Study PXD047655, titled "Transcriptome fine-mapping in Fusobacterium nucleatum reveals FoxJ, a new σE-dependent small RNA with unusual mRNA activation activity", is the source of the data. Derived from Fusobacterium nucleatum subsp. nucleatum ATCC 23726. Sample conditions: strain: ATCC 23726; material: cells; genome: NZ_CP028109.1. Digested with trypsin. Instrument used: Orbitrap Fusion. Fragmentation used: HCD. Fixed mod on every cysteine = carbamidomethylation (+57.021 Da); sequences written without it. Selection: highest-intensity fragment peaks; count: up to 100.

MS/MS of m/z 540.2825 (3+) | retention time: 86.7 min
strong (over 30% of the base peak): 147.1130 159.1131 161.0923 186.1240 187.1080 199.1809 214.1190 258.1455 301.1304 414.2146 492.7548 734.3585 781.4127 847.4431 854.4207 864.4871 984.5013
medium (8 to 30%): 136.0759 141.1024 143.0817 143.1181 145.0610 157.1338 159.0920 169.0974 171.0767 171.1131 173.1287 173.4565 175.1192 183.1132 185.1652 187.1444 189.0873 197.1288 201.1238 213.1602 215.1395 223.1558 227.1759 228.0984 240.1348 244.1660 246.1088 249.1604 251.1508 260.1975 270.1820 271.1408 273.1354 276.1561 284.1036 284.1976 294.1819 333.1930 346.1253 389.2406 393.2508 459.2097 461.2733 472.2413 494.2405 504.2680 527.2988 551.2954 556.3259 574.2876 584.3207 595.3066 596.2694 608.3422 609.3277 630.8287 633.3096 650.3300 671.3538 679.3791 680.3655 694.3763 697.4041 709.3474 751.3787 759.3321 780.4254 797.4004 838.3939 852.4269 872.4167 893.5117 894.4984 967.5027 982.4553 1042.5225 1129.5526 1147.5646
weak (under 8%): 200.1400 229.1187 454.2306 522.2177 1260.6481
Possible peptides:
1. TSGIIYHITEDIEK (99%)
Formula: C72H115N17O25
Bond coverage: 12 of 13
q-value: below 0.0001
Organism: Fusobacterium nucleatum
Order taken from the database: T1-S2
Fragment ions:
* 136.08 = imm. Y
* 147.11 = y1
* 161.09 = a2
* 171.08 = b2-H2O
* 189.09 = b2
* 228.10 = b3-H2O
* 246.11 = b3
* 258.15 = y2-H2O
* 276.16 = y2
* 346.13 = TED internal
* 389.24 = y3
* 414.21 = IYH internal
* 459.21 = ITED internal
* 492.75 = y8++
* 504.27 = y4
* 527.30 = IIYH internal
* 574.29 = y9++
* 630.83 = y10++
* 633.31 = y5
* 734.36 = y6
* 847.44 = y7
* 984.50 = y8
* 1129.55 = y9-H2O
* 1147.56 = y9
* 1260.65 = y10
Apparently also in the isolation window: LIGFGVTMSR, 2+, precursor 540.80. Ions: y1 175.12, b2 227.18, b3 284.20, y4 494.24, y6 650.33, y7 797.40, y8 854.42, y9 967.50